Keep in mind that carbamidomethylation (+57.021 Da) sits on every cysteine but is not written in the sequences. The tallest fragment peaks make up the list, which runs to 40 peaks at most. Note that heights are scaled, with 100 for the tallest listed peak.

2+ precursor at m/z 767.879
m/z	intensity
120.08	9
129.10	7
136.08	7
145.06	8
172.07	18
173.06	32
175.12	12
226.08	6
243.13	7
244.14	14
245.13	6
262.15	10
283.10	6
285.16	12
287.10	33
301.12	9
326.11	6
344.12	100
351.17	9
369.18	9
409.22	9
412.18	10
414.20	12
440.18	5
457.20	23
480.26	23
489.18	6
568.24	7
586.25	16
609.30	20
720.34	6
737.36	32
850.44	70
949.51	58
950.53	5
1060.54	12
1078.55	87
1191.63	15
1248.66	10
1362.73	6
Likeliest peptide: [Carbamyl]-ENGLEVLQEAFSR
Confidence: 99%
PTMs: carbamylation on the N-terminus
Molecular formula: C65H103N19O24
Calculated mass: 1533.7423 Da
Intensity explained: 90%
Protein match: DnaJ homolog subfamily C member 13 (DNAJC13, O75165)
Location: 1443-1455
Organism: Homo sapiens
Order not shown by the fragments: none
Assignments: 120.08 F immonium | 145.06 a1 | 172.07 internal NG | 173.06 b1 | 175.12 y1 | 243.13 internal LE | 244.14 y2-18 | 245.13 y2-17 | 262.15 y2 | 285.16 internal NGL | 287.10 b2 | 326.11 b3-18 | 344.12 b3 | 369.18 y6^2 | 409.22 y3 | 414.20 internal NGLE | 440.18 b4-17 | 457.20 b4 | 480.26 y4 | 568.24 b5-18 | 586.25 b5 | 609.30 y5 | 737.36 y6 | 850.44 y7 | 949.51 y8 | 1060.54 y9-18 | 1078.55 y9 | 1191.63 y10 | 1248.66 y11

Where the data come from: Source organism: Homo sapiens. Recorded for this sample: clinical group: histologically normal; time: adult; material: monocytes; extract: basic reversed-phase peptide fractionation; method: basic reversed-phase fractionation, LTQ Orbitrap Elite; fraction: 14. The digestion used trypsin. The experiment used HCD for fragmentation.